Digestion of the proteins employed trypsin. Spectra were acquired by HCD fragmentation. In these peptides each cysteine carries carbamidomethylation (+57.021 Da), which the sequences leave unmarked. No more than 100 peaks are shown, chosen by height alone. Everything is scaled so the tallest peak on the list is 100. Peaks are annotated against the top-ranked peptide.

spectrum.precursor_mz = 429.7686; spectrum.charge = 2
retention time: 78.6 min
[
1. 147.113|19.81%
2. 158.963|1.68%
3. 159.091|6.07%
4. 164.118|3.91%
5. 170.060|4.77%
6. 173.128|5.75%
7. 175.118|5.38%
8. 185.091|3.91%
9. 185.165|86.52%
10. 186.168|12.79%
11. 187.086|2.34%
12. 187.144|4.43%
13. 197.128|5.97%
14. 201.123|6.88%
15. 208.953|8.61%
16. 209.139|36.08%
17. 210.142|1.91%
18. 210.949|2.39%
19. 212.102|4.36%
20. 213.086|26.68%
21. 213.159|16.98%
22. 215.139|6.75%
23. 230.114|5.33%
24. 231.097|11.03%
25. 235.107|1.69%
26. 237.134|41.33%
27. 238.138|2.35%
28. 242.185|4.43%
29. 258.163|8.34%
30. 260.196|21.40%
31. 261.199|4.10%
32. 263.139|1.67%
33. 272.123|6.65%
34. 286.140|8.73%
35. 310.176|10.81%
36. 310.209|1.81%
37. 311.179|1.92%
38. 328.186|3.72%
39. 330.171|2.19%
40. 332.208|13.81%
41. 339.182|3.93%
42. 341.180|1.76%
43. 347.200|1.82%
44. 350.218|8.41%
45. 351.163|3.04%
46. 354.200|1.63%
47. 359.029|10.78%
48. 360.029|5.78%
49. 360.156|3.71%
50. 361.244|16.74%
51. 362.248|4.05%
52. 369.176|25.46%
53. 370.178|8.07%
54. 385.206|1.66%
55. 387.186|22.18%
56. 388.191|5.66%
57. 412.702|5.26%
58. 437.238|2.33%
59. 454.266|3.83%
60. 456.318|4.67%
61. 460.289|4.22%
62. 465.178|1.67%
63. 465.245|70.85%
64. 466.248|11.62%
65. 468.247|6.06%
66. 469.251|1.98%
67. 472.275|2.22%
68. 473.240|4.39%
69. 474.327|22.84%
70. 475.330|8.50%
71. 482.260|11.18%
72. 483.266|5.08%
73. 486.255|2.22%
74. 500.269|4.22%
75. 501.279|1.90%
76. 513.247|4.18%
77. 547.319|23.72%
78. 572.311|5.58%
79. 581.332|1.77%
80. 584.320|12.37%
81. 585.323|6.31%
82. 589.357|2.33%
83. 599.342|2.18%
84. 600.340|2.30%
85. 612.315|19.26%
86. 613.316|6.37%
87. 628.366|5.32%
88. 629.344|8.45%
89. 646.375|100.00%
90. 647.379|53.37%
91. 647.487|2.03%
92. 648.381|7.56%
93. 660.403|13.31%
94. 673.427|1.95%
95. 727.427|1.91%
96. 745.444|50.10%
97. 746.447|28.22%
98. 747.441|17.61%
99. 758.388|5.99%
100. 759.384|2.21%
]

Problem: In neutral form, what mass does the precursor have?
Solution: 857.523 Da, from (m/z − 1.00728) × 2.

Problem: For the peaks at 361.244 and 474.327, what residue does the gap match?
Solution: Gap 113.083: leucine or isoleucine (L/I), residue mass 113.084.

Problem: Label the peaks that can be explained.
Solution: [(147.113, "y1"), (260.196, "y2"), (361.244, "y3"), (474.327, "y4"), (589.357, "y5"), (646.375, "y6"), (745.444, "y7"), (213.159, "b2"), (385.206, "b4"), (599.342, "b6"), (456.318, "y4-H2O"), (628.366, "y6-H2O"), (629.344, "y6-NH3"), (727.427, "y7-H2O"), (581.332, "b6-H2O"), (185.165, "a2"), (242.185, "a3"), (272.123, "internal VGD"), (286.140, "internal GDL"), (387.186, "internal GDLT"), (186.168, "a2 iso1"), (261.199, "y2 iso1"), (362.248, "y3 iso1"), (388.191, "internal GDLT iso1"), (475.330, "y4 iso1"), (647.379, "y6 iso1"), (648.381, "y6 iso2"), (746.447, "y7 iso1")]

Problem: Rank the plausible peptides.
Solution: {"IVGDLTLK": "95%"}

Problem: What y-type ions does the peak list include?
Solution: y1, y2, y3, y4, y5, y6 and y7.